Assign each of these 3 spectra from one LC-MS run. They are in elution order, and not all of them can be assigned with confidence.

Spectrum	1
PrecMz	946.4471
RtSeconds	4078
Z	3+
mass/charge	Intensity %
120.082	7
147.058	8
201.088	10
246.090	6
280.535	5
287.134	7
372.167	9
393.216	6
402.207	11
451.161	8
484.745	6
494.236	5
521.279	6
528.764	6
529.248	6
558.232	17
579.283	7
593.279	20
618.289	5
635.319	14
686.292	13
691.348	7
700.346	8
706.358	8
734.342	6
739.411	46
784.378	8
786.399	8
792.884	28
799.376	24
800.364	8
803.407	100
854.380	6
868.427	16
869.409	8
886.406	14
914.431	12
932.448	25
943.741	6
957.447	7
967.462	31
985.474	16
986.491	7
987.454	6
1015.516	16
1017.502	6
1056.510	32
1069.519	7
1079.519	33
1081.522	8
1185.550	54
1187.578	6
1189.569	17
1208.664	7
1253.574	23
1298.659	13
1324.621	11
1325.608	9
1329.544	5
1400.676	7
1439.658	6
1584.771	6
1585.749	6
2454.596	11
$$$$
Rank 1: AYHE[Carbamidomethyl]QLTVAEITNAC[Carbamidomethyl]FEPANQM[Oxidation]VK
Confidence: 0.25
Competing matches: [Carbamidomethyl]-AYHEQLTVAEITNAC[Carbamidomethyl]FEPANQM[Oxidation]VK, probability 0.10; something unlisted, probability 0.65
Labelled peaks under the best match:
y3 +M[Oxidation]VK: 393.22
y4 +Q: 521.28
y5 +N: 635.32
y6 +A: 706.36
y7 +P: 803.41
y7^2: 402.21
y8 +E: 932.45
y9 +F: 1079.52
b3 +AYH: 372.17
b4 +E[Carbamidomethyl]: 558.23
b5 +Q: 686.29
b6 +L: 799.38
y5-NH3: 618.29
y7-CH4SO: 739.41
y8-H2O: 914.43
y9-CH4SO: 1015.52
int. TNA: 287.13
F immonium: 120.08

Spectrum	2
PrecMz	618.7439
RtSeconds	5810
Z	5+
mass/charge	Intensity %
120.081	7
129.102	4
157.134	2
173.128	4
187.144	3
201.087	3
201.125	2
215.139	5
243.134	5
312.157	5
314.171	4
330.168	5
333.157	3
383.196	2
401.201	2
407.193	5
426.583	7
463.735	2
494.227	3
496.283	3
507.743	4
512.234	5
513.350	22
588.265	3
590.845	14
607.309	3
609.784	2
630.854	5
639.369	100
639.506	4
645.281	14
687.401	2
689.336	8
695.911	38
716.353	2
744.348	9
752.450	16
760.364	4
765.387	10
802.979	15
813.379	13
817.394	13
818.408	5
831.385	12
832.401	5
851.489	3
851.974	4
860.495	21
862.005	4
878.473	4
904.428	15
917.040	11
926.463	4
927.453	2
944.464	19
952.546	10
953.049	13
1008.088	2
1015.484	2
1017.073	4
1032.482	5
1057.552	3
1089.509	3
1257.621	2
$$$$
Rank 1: KEGN[Deamidated]ASGVSLLEALDTILPPTRPTDKPLR
Confidence: 0.90
Mods: deamidation on N4
Formula: C135H229N37O45
Error: +2.0 ppm
Explained intensity: 77%
Labelled peaks:
y4: 513.35
y10^2: 590.85
y11^2 +P: 639.37
y11^3: 426.58
y12^2 +L: 695.91
y13^2 +I: 752.45
y14^2 +T: 802.98
y15^2 +D: 860.50
y16^2 +L: 917.04
y17^2 +A: 952.55
y18^2 +E: 1017.07
b6: 588.27
b7 +G: 645.28
b8 +V: 744.35
b9 +S: 831.39
b10 +L: 944.46
b11 +L: 1057.55
b13 +EA: 1257.62
y11-NH3^2: 630.85
y12-NH3^2: 687.40
y15-H2O^2: 851.49
y15-NH3^2: 851.97
b9-H2O: 813.38
b9-H2O^2: 407.19
b10-H2O: 926.46
b10-NH3: 927.45
b10-H2O^2: 463.74
a8: 716.35
int. SL-CO: 173.13
int. TI-CO: 187.14
int. EA: 201.09
int. SL: 201.13
int. TI: 215.14
int. LE: 243.13
int. LDT-H2O: 312.16
int. LEA: 314.17
int. LDT: 330.17
int. ALDT: 401.20
y17^2+i: 953.05

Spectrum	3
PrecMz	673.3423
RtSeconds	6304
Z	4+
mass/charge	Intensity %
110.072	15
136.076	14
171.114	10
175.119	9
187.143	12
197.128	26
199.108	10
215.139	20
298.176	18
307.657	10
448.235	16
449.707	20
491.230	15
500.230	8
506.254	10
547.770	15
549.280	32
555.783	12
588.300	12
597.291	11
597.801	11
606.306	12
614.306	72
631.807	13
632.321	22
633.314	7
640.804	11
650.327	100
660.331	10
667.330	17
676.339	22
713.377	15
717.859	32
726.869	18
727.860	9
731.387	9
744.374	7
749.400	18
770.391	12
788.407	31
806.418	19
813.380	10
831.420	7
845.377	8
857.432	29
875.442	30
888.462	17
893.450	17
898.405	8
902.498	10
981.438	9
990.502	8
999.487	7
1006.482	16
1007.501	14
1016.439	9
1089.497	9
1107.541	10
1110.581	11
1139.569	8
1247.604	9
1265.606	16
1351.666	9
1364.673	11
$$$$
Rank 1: none found

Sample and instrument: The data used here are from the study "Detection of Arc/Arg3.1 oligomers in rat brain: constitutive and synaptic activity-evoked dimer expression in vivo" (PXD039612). The sample under study is from Rattus norvegicus. DSG-crosslinked tissue lysates immunoprecipitated (anti-Arc antibody or nanobody), SDS-PAGE, Coomassie-stained bands excised, in-gel trypsin digest; nanoLC C18 with Exploris 480, FAIMS (CV -45/-65 V), DDA. The digest was prepared with trypsin. The instrument was Orbitrap Exploris 480, and the fragmentation method was HCD.